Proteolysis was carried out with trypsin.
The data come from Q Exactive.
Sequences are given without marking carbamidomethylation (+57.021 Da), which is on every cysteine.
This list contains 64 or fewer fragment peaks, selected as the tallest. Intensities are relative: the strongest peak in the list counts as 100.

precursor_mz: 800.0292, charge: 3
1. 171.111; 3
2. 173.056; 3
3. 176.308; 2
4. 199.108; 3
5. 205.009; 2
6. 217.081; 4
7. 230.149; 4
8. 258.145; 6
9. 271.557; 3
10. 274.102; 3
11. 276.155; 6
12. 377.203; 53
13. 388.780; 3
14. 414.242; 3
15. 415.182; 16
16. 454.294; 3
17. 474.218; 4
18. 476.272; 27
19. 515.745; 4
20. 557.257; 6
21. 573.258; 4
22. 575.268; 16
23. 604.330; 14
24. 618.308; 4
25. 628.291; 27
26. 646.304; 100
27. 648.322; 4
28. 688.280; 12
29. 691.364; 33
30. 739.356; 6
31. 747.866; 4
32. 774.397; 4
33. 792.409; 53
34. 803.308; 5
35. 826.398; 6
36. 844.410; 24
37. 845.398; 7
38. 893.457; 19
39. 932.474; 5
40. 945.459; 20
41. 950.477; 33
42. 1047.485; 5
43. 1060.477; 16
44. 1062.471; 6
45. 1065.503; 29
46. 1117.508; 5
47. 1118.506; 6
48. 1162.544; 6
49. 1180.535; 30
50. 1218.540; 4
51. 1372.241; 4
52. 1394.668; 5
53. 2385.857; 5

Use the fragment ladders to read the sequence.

The precursor m/z of 800.0292 at charge 3+ translates to a neutral mass of 2397.066 Da.

y-ion ladder, read starting at the C-terminus, from H2O plus a proton (19.018):
y2 276.155: +257.137 = maybe E + K, or R + T; order not shown
y3 377.203: +101.048 = T
y4 476.272: +99.069 = V
y5 604.330: +128.058 = Q
y6 691.364: +87.034 = S
y7 792.409: +101.045 = T
y8 893.457: +101.048 = T
y9 950.477: +57.020 = G
y10 1065.503: +115.026 = D
y11 1180.535: +115.032 = D
Remainder from the last y ion to MH+: 1217.54 = a gap, left open

The b-ion series, read from the N-terminus, with a start of 1.007 (one proton):
b2 230.149: +229.142 = maybe K + T; order not shown
b4 474.218: +244.069 = maybe D + E, or M(+15.99) + P; order not shown
b5 575.268: +101.050 = T
b6 646.304: +71.036 = A
b8 844.410: +198.106 = maybe P + T; order not shown
b9 945.459: +101.049 = T
b10 1060.477: +115.018 = D
b11 1117.508: +57.031 = G
b12 1218.540: +101.032 = T

These steps get as far as (229.142 Da)(244.069 Da)TA(198.106 Da)TDGTDDGTTSQVT(257.137 Da), leaving the gaps open.

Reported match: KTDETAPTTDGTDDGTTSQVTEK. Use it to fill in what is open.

- KT: calculated 229.143, observed 229.142
- DE: calculated 244.070, observed 244.069
- PT: calculated 198.100, observed 198.106
- EK: calculated 257.138, observed 257.137
Whole peptide: calculated 2397.067 Da, measured 2397.066.

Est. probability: 0.99
Interpreted peaks: 646.304 -> b6, 377.203 -> y3, 792.409 -> y7, 950.477 -> y9, 691.364 -> y6, 1180.535 -> y11, 1065.503 -> y10, 476.272 -> y4, 628.291 -> b6-H2O, 844.410 -> b8, 945.459 -> b9, 893.457 -> y8, 415.182 -> int. PTTD, 1060.477 -> b10, 575.268 -> b5, 604.330 -> y5, 557.257 -> b5-H2O, 826.398 -> b8-H2O, 258.145 -> y2-H2O, 276.155 -> y2, 1118.506 -> b11 isotope, 1117.508 -> b11, 1047.485 -> y10-H2O, 932.474 -> y9-H2O, 217.081 -> int. TD, 474.218 -> b4, 774.397 -> y7-H2O, 618.308 -> a6, 1218.540 -> b12, 230.149 -> b2, 171.111 -> int. PT-CO, 274.102 -> int. TDG, 173.056 -> int. DG, 199.108 -> int. PT